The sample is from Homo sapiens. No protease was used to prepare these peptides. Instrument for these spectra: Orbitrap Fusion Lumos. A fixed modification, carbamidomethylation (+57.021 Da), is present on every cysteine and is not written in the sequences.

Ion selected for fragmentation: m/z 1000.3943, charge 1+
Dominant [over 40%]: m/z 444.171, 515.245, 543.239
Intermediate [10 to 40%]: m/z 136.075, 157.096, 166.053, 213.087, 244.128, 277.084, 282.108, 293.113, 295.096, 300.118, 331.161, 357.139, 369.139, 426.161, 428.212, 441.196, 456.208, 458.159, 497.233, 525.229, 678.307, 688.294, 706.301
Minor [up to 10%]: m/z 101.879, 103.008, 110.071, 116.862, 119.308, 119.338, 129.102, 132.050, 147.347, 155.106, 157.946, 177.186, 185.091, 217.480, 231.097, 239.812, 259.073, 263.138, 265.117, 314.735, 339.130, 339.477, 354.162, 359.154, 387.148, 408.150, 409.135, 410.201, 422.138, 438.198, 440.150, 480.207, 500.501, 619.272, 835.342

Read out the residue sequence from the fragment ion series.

Since the precursor at m/z 1000.3943 has charge 1+, its neutral mass is 999.387 Da.

y ions in order from the C-terminus, measured from water plus a proton (19.018):
y1 166.053: +147.035 = M(+15.99)
y2 295.096: +129.043 = E
y3 458.159: +163.063 = Y
What remains between the final y ion and the whole peptide (MH+)? 542.24 = a gap that this step does not resolve

b ladder, starting at 1.007 for a proton, read from the N-terminus:
b2 185.091: +184.084 = a gap that may be P + S (this step gives no order)
b3 300.118: +115.027 = D
b4 387.148: +87.030 = S
b5 444.171: +57.023 = G
b6 543.239: +99.068 = V
b7 706.301: +163.062 = Y
b8 835.342: +129.041 = E
Subtract the last b ion from the whole peptide (MH+, less water): 147.04 = M(+15.99)

That gives [184.084 Da]DSGVYEM(ox); these steps do not settle the rest.

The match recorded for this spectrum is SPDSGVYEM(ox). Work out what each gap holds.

184.084 = SP (calculated 184.085)
Its calculated mass is 999.386 Da, and the precursor gives 999.387.

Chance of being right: 99%
Fragment annotation: 515.245: a6, 543.239: b6, 444.171: b5, 300.118: b3, 426.161: b5-H2O, 166.053: y1, 277.084: y2-H2O, 458.159: y3, 525.229: b6-H2O, 456.208: int. PDSGV, 706.301: b7, 213.087: int. PD, 293.113: int. YE, 295.096: y2, 688.294: b7-H2O, 357.139: int. PDSG, 678.307: a7, 244.128: int. SGV, 369.139: b4-H2O, 157.096: a2, 136.075: imm(Y), 359.154: a4, 185.091: b2, 265.117: int. YE-CO, 387.148: b4, 619.272: int. PDSGVY, 835.342: b8, 440.150: y3-H2O, 263.138: int. VY, 231.097: y2-CH4SO